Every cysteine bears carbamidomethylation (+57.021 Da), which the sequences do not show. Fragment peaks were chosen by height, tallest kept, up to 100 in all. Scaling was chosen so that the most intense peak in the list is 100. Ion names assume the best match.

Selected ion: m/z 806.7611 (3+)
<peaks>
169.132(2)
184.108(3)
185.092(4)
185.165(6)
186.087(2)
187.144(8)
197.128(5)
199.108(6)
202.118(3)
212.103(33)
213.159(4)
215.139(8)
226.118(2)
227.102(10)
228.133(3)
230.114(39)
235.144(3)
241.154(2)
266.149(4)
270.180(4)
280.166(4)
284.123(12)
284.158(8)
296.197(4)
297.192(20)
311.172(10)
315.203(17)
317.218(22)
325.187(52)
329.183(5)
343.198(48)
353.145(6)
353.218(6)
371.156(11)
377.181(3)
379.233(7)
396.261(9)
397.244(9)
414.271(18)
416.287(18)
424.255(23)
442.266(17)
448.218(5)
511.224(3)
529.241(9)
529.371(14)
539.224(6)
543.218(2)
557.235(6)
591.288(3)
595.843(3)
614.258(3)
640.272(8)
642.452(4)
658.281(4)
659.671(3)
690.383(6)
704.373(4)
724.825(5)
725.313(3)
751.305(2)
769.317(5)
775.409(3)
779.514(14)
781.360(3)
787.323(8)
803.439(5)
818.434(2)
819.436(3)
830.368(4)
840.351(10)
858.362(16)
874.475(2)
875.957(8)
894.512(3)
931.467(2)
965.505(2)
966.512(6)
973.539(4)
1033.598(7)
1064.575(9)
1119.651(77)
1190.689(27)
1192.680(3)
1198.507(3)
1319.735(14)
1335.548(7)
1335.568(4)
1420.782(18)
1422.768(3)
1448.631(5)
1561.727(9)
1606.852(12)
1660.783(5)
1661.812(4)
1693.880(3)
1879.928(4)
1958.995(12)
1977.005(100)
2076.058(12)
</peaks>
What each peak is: 317.218 -> y3, 416.287 -> y4, 529.371 -> y5, 642.452 -> y6, 779.514 -> y7, 1119.651 -> y10, 1190.689 -> y11, 595.843 -> y11^2+, 1319.735 -> y12, 1420.782 -> y13, 1606.852 -> y14, 1693.880 -> y15, 875.957 -> y16^2+, 1879.928 -> y17, 1977.005 -> y18, 2076.058 -> y19, 230.114 -> b3, 343.198 -> b4, 442.266 -> b5, 931.467 -> y17-18^2+, 1958.995 -> y18-18, 212.103 -> b3-18, 325.187 -> b4-18, 424.255 -> b5-18, 202.118 -> a3, 315.203 -> a4, 414.271 -> a5, 169.132 -> VP-28 internal, 185.165 -> LV-28 internal, 187.144 -> TL-28 internal, 197.128 -> VP internal, 199.108 -> PE-28 internal, 213.159 -> LV internal, 215.139 -> TL internal, 226.118 -> PQ internal, 227.102 -> PE internal, 270.180 -> IVG internal, 284.123 -> PEG internal, 371.156 -> PEGS internal, 557.235 -> PEGSW internal, 591.288 -> PQDHI internal, 658.281 -> PEGSWT internal, 704.373 -> PQDHII internal
Top hit: GATLVPEGSWTEAPQDHIIVGLK
Conf.: 99%
PTMs: none
Molecular formula: C109H172N28O34
Theoretical neutral mass: 2417.2591 Da
Precursor error: +1.0 ppm
Share of listed intensity explained: 70%
Backbone bonds with an ion: 16 of 22
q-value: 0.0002
Neutral mass: 2417.261 Da
Peptide ends: one end was not made by the enzyme

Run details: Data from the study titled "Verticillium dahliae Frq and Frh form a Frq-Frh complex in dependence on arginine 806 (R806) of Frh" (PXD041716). In terms of species, the sample is from Verticillium dahliae JR2. Recorded for this sample: strain: JR2; material: mycelium; medium: simulated xylem medium; time: 2 days; extract: GFP pull-down eluate. Peptides were produced with trypsin as the protease. The measurements were made on Q Exactive HF. The software merged each recognised isotope cluster into one peak at charge 1.